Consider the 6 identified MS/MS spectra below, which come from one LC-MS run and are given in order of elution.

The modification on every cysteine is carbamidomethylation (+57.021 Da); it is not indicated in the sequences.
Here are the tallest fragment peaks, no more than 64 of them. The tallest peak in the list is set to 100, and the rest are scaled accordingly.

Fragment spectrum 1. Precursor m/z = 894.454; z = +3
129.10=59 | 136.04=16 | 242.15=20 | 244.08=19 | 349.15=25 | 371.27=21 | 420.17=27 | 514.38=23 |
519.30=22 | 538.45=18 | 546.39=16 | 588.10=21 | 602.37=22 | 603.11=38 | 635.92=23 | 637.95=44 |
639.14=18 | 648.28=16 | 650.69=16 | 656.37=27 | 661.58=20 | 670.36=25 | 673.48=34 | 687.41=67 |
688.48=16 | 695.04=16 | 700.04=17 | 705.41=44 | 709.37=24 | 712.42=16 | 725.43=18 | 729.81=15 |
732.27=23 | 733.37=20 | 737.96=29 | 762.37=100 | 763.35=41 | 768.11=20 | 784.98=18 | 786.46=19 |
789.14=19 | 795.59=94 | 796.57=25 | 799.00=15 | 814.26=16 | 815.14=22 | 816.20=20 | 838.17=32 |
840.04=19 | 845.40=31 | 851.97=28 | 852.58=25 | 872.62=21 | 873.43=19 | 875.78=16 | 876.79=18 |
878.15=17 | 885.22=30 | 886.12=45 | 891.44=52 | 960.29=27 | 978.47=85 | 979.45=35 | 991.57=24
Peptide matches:
- LKEVLAEHAPDAVTDLSEGGEVASSR at M+1 (prob. 0.99)
Modified residues: none | Matched intensity: 49% | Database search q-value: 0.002 | Source protein: LytTR family DNA-binding domain-containing protein (N4G62_15740, A0ABU5LUU1) | Stretches of unproven order: L1-K2, V4-A9, P10-D11, T14-D15, S24-R26
Fragment annotation:
y8 762.37
b15++ 795.59
y10 978.47
b13++ 687.41
y9 891.44
y7 705.41
b12++ 637.95
y8 M+1 763.35
y10 M+1 979.45
y17++ 845.40
b14++ or y22+++ 737.96
b16++ 851.97
b18++ 960.29
y4 420.17
y3 349.15
b9 991.57
b11++ 602.37
y5 519.30
b3 371.27
b2 242.15
b15-H2O++ 786.46
y6 648.28
y11++ 546.39

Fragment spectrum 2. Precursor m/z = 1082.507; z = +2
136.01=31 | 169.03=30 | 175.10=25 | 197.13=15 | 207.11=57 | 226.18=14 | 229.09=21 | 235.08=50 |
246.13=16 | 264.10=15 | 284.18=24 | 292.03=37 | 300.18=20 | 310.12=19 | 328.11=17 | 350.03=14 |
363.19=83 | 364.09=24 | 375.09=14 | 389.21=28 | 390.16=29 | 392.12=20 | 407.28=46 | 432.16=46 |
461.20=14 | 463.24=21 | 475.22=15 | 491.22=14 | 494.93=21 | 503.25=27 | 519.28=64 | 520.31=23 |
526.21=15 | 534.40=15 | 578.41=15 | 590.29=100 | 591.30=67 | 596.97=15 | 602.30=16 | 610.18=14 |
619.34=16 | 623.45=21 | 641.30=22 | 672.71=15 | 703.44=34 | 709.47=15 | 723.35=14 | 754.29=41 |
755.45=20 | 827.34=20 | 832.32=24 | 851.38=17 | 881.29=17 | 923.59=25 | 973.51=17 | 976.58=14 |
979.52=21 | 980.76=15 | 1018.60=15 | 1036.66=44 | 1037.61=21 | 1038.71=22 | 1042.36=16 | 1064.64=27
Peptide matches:
- AYQYDLVCN(+0.98)GFEIASGSIR (prob. 0.95)
Modified residues: deamidation on N9 | Matched intensity: 46% | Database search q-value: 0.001 | Source protein: Aspartate--tRNA(Asp/Asn) ligase (aspS, A0ABU5LL13) | Stretches of unproven order: A1-Y2, V7-N9, S17-I18
Fragment annotation:
y6 590.29
b3 363.19
y5 519.28
a2 207.11
b2 235.08
y4 432.16
y10 1036.66
b6 754.29
y7 703.44
imm. Y 136.01
y1 175.10
y8 832.32
b3 M+1 364.09
y5 M+1 520.31
b5 641.30
y9 979.52
y10 M+1 1037.61
b6 M+1 755.45
b4 526.21
y3 375.09

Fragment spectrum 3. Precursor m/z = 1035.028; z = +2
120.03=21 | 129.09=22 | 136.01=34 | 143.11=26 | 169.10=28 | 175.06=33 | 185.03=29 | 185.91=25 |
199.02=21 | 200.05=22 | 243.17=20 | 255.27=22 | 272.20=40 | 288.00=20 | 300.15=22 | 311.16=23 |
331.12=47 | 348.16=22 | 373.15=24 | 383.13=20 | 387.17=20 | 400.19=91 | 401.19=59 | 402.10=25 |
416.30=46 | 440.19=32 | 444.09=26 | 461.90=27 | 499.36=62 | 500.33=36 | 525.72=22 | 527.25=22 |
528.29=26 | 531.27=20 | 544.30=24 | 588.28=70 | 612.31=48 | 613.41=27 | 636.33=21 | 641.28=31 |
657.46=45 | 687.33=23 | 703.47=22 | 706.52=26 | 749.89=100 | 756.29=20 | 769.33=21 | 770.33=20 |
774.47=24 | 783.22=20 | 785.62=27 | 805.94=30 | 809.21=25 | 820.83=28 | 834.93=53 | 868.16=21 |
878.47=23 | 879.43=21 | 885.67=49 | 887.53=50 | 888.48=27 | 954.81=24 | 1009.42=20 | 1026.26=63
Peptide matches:
- GLETGLSGFNDVEHLVGAPR at M+1 (prob. 0.95)
Modified residues: none | Matched intensity: 24% | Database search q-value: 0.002 | Source protein: Carbamoyl phosphate synthase large chain (carB, A0A7Y7QRS0) | Stretches of unproven order: G1-E3, T4-G5, L6-V12, E13-H14, G17-A18
Fragment annotation:
y4 400.19
y5 499.36
y6 612.31
y2 272.20
y1 175.06
b5-H2O 440.19
y15++ 805.94
a2 143.11
a4 373.15
a8 687.33
y8 878.47
b3 300.15
imm. F 120.03
b4-H2O 383.13

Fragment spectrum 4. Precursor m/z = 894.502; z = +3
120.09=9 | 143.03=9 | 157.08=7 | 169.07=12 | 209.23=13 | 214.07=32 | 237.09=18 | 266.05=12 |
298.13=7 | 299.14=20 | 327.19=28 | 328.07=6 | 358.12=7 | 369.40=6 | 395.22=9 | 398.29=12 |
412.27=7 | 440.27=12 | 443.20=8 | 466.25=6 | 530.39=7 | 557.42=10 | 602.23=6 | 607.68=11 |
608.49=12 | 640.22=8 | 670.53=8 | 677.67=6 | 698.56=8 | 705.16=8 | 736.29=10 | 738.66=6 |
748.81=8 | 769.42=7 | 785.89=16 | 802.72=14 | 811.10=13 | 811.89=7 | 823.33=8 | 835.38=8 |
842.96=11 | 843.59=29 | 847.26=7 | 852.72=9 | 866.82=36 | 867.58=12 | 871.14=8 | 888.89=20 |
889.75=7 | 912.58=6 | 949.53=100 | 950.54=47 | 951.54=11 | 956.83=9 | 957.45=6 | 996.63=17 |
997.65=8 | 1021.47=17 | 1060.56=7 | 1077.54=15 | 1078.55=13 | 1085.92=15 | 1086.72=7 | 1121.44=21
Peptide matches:
- AAAILAEEKVPLFIHQPSYSILNR at M+1 (prob. 0.95)
Modified residues: none | Matched intensity: 53% | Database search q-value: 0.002 | Stretches of unproven order: K9-V10, P11-F13, I14-H15, P17-Y19, S20-R24
Fragment annotation:
y8 949.53
y8 M+1 950.54
b16++ 866.82
b3 214.07
b4 327.19
y19++ 1121.44
b10 996.63
y17++ 1021.47
y18++ 1085.92
y9 1077.54
b15++ 802.72
b5 440.27
y14++ 842.96
y16++ 956.83
imm. F 120.09
b2 143.03
b10 M+1 997.65
y7-NH3 835.38
b7 640.22
a5 412.27
y1-H2O 157.08
b8 769.42
y9-NH3 1060.56
y5 602.23
b13++ 677.67

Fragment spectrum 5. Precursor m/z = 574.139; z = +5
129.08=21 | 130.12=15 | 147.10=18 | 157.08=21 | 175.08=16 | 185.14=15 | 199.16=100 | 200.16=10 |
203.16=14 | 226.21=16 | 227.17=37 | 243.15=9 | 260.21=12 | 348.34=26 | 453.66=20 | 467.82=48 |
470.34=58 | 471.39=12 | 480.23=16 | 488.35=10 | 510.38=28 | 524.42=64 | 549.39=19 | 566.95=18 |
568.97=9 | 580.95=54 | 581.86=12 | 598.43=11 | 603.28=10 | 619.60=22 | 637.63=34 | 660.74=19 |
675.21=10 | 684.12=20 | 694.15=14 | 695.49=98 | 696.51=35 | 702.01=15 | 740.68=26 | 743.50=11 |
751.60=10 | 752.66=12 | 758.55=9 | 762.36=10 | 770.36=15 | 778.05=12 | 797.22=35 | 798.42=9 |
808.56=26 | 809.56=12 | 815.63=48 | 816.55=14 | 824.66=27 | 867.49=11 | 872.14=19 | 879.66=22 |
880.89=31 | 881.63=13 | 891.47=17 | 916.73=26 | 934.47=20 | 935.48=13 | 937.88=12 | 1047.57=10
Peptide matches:
- LLAMEPRPDHILIETSGLALPKPLLK at M+1 (prob. 0.99)
Modified residues: none | Matched intensity: 51% | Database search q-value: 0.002 | Stretches of unproven order: A3-H10, E14-T15, S16-L18, P23-L24
Fragment annotation:
a2 199.16
y6 695.49
y4 470.34
b10++ 580.95
b2 227.17
y15++ 797.22
y6 M+1 696.51
b11++ 637.63
y24+++ 880.89
y7 808.56
y6++ 348.34
y14++ 740.68
y8 879.66
y1-H2O 129.08
y13++ 684.12
y1 147.10
b8-NH3 891.47
b12++ 694.15
y7 M+1 809.56
y2 260.21
y4 M+1 471.39
y5 598.43
y11++ 568.97
y2-NH3 243.15

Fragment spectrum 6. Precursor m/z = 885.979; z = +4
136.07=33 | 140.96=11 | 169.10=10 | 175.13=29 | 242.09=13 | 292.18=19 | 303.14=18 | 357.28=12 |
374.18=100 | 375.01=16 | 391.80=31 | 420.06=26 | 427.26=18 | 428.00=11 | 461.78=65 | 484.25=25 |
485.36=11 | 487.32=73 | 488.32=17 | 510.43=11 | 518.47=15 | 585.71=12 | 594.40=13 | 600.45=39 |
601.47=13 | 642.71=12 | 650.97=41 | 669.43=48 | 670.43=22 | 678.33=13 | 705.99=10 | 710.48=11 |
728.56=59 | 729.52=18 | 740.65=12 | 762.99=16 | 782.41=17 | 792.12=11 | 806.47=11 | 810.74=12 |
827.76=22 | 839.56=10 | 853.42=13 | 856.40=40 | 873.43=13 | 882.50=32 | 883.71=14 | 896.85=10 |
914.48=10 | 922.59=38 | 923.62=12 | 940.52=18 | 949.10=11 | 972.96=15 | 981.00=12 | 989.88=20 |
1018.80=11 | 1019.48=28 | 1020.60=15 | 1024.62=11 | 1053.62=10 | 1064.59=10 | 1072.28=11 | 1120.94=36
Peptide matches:
- RLVDGQIASIPAFRGPNGQFDPALYQQLLAQR at M+1 (prob. 0.95)
Modified residues: none | Matched intensity: 63% | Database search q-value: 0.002 | Stretches of unproven order: R1-D4, G5-Q6, P11-R14, G15-Q19, F20-D21, P22-L24
Fragment annotation:
y3 374.18
y4 487.32
y6 728.56
b6 669.43
y11++ 650.97
y7 856.40
y5 600.45
b9-H2O or y16-H2O++ 922.59
b21++ 1120.94
imm. Y 136.07
b7++ 391.80
y1 175.13
y8 1019.48
b4 484.25
b6 M+1 670.43
b19++ 989.88
b9 940.52
b8++ 427.26
y6 M+1 729.52
y2 303.14
b7 782.41
y4 M+1 488.32
b14++ 762.99
y3 M+1 375.01
y8 M+1 1020.60
b8 853.42
y5 M+1 601.47
y8++ 510.43
b10 1053.62
b17++ or y24+++ 896.85

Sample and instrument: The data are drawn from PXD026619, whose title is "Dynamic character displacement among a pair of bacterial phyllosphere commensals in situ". The study's record names Rhizobium sp. Leaf68 and Sphingomonas sp. Leaf257. Cell pellets lysed in urea with sonication, reduced, alkylated, trypsin digested, C18 desalted; analysed by nanoUPLC on Orbitrap Fusion Tribrid, 3% ACN/0.1% FA resolubilization. The proteins had been digested by trypsin. These are HCD spectra acquired on Orbitrap Fusion. MS2 resolution: low (0.5 m/z tolerance).